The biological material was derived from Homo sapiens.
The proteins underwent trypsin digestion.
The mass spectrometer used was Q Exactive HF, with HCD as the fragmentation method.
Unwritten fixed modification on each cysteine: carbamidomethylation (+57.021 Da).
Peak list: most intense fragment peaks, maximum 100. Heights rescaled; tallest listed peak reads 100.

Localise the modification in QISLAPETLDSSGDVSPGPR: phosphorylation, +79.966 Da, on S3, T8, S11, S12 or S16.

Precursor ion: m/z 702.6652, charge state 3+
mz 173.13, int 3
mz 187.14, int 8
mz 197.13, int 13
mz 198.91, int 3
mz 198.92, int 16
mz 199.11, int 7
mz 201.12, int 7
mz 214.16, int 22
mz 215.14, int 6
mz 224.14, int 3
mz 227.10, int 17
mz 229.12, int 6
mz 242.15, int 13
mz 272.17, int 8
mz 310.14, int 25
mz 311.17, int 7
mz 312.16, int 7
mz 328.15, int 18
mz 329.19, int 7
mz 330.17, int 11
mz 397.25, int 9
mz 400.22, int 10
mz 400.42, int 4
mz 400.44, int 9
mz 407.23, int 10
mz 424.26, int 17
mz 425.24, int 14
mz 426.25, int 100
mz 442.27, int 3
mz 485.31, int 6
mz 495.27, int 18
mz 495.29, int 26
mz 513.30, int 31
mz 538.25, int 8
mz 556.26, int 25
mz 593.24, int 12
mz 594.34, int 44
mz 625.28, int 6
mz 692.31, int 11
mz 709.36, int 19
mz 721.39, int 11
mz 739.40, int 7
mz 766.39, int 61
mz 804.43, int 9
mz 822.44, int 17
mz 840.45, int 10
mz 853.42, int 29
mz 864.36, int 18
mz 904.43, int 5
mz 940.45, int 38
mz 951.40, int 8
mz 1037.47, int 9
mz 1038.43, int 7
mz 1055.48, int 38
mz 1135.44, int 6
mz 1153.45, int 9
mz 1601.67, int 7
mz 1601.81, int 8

The answer is S16, corresponding to QISLAPETLDSSGDVS[+79.9663]PGPR. Placement on S16 fits y5 at 593.24, y6 at 692.31 and y8 at 864.36; placement on S12 does not. Localization to S16 is in line with y5 at 593.24, y6 at 692.31 and y8 at 864.36; localization to S11 is not. What is seen for y5 at 593.24, y6 at 692.31 and y8 at 864.36 fits S16 and does not fit T8.

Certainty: 0.99
What each peak is:
173.13	internal IS-CO
187.14	internal TL-CO
197.13	internal TL-H2O
199.11	internal PE-CO
201.12	internal IS
214.16	a2
215.14	internal TL
224.14	b2-H2O
227.10	internal PE
229.12	internal LD
242.15	b2
272.17	y2
310.14	internal PET-H2O
311.17	b3-H2O
312.16	b3-NH3
328.15	internal PET
329.19	y3
330.17	internal TLD
424.26	b4-H2O
425.24	b4-NH3
426.25	y4
442.27	b4
485.31	a5
495.27	y5-H3PO4
495.29	b5-H2O
513.30	b5
556.26	internal PETLD
593.24	y5
594.34	y6-H3PO4
692.31	y6
709.36	y7-H3PO4
721.39	b7-H2O
739.40	b7
766.39	y8-H3PO4
822.44	b8-H2O
840.45	b8
853.42	y9-H3PO4
864.36	y8
940.45	y10-H3PO4
951.40	y9
1038.43	y10
1055.48	y11-H3PO4
1135.44	y11-H2O
1153.45	y11